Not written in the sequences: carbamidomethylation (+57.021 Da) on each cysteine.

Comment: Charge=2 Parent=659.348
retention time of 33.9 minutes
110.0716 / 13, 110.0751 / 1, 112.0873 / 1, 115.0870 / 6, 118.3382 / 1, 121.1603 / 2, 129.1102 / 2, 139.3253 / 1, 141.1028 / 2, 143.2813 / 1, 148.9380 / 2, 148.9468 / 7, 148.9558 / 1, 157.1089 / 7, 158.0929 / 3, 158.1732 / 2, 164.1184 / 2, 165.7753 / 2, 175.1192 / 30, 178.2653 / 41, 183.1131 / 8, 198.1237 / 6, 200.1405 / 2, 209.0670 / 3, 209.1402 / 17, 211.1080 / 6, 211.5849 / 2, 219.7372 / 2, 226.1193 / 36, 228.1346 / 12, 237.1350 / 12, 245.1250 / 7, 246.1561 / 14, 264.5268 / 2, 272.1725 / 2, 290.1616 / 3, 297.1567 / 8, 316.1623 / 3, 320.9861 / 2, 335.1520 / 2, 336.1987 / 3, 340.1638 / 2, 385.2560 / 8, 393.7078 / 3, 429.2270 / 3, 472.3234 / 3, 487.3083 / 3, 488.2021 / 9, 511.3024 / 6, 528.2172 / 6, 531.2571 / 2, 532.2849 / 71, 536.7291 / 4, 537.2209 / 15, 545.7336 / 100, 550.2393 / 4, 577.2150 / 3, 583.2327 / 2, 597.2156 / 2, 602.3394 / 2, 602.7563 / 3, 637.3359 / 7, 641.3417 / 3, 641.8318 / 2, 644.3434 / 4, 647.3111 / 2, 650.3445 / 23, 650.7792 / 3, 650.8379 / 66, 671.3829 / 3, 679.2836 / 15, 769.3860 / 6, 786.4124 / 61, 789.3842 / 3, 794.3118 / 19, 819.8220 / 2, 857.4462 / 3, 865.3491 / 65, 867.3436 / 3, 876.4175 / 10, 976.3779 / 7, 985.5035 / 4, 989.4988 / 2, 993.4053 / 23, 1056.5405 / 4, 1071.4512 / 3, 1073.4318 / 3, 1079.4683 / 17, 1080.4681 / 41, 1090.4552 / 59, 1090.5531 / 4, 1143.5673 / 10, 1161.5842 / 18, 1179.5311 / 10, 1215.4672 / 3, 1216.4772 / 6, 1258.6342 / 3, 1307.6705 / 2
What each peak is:
- y1, 175.1192
- y5, 532.2849
- y6, 647.3111
- y8, 789.3842
- y9, 876.4175
- y10, 989.4988
- y11, 1090.5531
- y12, 1161.5842
- b7, 671.3829
- b7^2, 336.1987
- b8, 786.4124
- b8^2, 393.7078
- b9, 857.4462
- b9^2, 429.2270
- b10, 985.5035
- b11, 1056.5405
- b12, 1143.5673
- y1-H2O, 157.1089
- y1-NH3, 158.0929
- y2-NH3, 245.1250
- y3-NH3, 316.1623
- b5-H2O, 511.3024
- b8-NH3, 769.3860
- precursor-H2O^2, 650.3445
- precursor-NH3^2, 650.8379
- imm(R-NH3), 112.0873
Suggested sequence: RATISAADAQASR 0.99
Modifications: none; Molecular formula: C52H92N20O20; Bonds covered: 11 of 12; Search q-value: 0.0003; Organism: Rhizobium etli; Stretches of unproven order: none

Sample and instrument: Taxon: Rhizobium etli CFN 42. Peptides were generated by digestion with trypsin. Instrument and fragmentation method: LTQ, HCD.